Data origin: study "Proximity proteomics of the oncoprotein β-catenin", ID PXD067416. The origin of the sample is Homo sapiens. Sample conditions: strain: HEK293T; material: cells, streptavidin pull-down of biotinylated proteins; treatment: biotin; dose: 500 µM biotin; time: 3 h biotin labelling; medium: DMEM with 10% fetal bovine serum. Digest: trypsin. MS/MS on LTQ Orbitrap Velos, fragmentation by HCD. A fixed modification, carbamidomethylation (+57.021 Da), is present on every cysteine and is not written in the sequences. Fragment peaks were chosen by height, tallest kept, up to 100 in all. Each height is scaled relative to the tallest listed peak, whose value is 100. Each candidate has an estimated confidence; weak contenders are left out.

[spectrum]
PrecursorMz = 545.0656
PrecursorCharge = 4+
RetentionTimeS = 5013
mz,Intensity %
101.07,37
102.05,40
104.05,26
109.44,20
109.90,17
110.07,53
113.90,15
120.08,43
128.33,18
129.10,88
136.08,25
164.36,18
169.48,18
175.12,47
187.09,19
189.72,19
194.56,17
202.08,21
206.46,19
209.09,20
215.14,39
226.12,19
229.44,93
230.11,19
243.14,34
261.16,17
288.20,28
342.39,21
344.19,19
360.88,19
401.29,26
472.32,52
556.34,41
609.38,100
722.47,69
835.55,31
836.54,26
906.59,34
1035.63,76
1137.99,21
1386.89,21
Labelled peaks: 175.12 [y1 +R]; 288.20 [y2 +L]; 401.29 [y3 +I]; 472.32 [y4 +A]; 609.38 [y5 +H]; 722.47 [y6 +I]; 835.55 [y7 +L]; 906.59 [y8 +A]; 1035.63 [y9 +E]; 243.14 [b2 +NK]; 344.19 [b3 +T]; 556.34 [b5 +LV]; 226.12 [b2-NH3]; 202.08 [int. NS]; 215.14 [int. TL]; 230.11 [int. TQ]; 101.07 [imm. Q]; 102.05 [imm. E]; 110.07 [imm. H]
Candidate sequences:
* NKTLVTQNSGVEALIHAILR, probability 99%
Elemental formula: C95H165N29O29
Theoretical neutral mass: 2176.2328 Da
Mass error: +0.2 ppm
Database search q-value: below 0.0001
Protein match: Junction plakoglobin (JUP, P14923)
Location: 425-444
Taxon: Homo sapiens
Observed mass: 2176.233 Da
Residues the ladder does not order: N1-K2, L4-V5, T6-V11